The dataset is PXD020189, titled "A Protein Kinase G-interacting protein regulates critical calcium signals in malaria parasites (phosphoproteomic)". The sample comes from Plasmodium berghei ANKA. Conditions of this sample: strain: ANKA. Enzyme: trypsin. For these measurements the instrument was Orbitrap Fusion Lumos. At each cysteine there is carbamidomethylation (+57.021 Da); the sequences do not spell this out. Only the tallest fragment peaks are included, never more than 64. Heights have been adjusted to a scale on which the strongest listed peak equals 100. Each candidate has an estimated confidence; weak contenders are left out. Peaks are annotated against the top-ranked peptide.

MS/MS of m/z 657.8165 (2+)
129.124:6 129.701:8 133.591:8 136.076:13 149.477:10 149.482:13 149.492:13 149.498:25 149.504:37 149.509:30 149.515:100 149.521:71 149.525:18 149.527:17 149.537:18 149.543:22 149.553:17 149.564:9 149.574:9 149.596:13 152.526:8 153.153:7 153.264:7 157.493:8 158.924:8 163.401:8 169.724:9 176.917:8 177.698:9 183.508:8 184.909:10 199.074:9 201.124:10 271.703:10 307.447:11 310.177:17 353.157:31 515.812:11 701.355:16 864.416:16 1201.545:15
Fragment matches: imm Y at 136.076; b2 at 201.124; y2 at 310.177; y5 at 701.355; y6 at 864.416; y9 at 1201.545
Interpretation: ISSYYYIDYK (0.90)
Modifications: none | Chemical formula: C64H87N11O19 | Share of listed intensity explained: 13% | Backbone bonds with an ion: 5 of 9 | From protein: Pre-mRNA-splicing helicase BRR2, putative (PBANKA_0522900, A0A509AGZ0) | Location: 1136-1145 | Taxon: Plasmodium berghei | Measured neutral mass: 1313.618 Da | Order not shown by the fragments: S3-Y4, Y6-D8, Y9-K10